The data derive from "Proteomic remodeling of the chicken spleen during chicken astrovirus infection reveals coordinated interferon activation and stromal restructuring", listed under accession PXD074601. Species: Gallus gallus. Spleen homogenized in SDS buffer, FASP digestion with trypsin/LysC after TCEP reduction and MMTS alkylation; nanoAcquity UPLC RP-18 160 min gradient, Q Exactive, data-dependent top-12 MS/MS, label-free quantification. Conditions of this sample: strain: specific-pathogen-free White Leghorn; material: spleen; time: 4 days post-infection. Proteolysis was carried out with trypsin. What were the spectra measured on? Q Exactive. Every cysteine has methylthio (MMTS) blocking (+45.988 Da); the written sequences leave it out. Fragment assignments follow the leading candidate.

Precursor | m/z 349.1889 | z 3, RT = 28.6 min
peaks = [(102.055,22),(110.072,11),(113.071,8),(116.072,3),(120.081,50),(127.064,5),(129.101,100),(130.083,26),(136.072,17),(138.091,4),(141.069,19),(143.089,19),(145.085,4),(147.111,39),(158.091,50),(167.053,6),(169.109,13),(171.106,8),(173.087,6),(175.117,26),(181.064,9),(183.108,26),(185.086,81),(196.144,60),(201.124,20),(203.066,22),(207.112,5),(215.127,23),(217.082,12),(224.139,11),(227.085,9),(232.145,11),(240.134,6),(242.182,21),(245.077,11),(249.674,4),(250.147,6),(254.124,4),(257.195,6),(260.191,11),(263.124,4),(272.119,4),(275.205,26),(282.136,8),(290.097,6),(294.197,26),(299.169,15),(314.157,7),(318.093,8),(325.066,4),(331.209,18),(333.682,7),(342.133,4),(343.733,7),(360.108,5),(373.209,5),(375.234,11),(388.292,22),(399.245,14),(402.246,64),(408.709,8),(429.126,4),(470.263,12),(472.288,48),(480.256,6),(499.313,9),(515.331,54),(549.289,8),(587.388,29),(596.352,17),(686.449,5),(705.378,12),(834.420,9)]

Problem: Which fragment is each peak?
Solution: 102.055 (immonium E), 129.101 (y1-H2O), 147.111 (y1), 203.066 (a2), 257.195 (y2-H2O), 275.205 (y2), 294.197 (y5++), 343.733 (y6++), 360.108 (b3), 388.292 (y3), 399.245 (y7-H2O++), 587.388 (y5), 686.449 (y6)

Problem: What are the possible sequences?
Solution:
1. DDEVAQLKK, probability 0.98

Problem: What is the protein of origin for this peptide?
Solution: L-lactate dehydrogenase B chain (LDHB, P00337), residues 310 to 318.

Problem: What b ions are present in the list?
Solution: b3.

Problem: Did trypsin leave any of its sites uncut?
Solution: Number missed: 1, directly after K8.

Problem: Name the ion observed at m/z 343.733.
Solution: m/z 343.733 is identified as y6++, representing the last 6 residues (VAQLKK), charge 2+.